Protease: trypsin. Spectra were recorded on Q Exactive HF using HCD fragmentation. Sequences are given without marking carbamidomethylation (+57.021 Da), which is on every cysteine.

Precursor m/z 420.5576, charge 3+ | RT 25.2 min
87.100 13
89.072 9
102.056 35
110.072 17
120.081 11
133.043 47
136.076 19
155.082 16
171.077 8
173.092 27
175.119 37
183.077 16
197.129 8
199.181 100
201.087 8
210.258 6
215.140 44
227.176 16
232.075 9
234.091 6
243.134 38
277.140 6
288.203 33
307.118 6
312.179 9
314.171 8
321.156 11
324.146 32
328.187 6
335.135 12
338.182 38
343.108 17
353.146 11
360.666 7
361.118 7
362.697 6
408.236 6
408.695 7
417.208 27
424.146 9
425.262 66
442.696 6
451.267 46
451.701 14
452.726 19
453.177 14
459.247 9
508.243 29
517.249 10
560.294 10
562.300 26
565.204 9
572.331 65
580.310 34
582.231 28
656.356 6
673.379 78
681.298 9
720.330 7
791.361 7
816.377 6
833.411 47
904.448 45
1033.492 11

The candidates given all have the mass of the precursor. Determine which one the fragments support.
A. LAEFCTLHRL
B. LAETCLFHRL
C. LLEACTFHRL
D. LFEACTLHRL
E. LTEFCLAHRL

Answer C: LLEACTFHRL.

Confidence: 0.99
Explained peaks:
- y2 +RL, 288.203
- y3 +H, 425.262
- y4 +F, 572.331
- y5 +T, 673.379
- y6 +C, 833.411
- y6²⁺, 417.208
- y7 +A, 904.448
- y7²⁺, 452.726
- y8 +E, 1033.492
- y8²⁺, 517.249
- b2 +LL, 227.176
- y3-NH3, 408.236
- y5-NH3, 656.356
- y5-H2O²⁺, 328.187
- y6-NH3, 816.377
- y6-NH3²⁺, 408.695
- y8-H2O²⁺, 508.243
- a2, 199.181
- int EA-CO, 173.092
- int EA-H2O, 183.077
- int EA, 201.087
- int LE-CO, 215.140
- int AC, 232.075
- int LE, 243.134
- int LEA, 314.171
- int EAC-H2O, 343.108
- int EAC, 361.118
- E immonium, 102.056
- H immonium, 110.072
- F immonium, 120.081
- C(cam) immonium, 133.043
Likely interfering peptide: WHEEVEIYR (3+), giving y1 175.119, b2 324.146, y2 338.182, y3 451.267, y4 580.310, b4 582.231, b5 681.298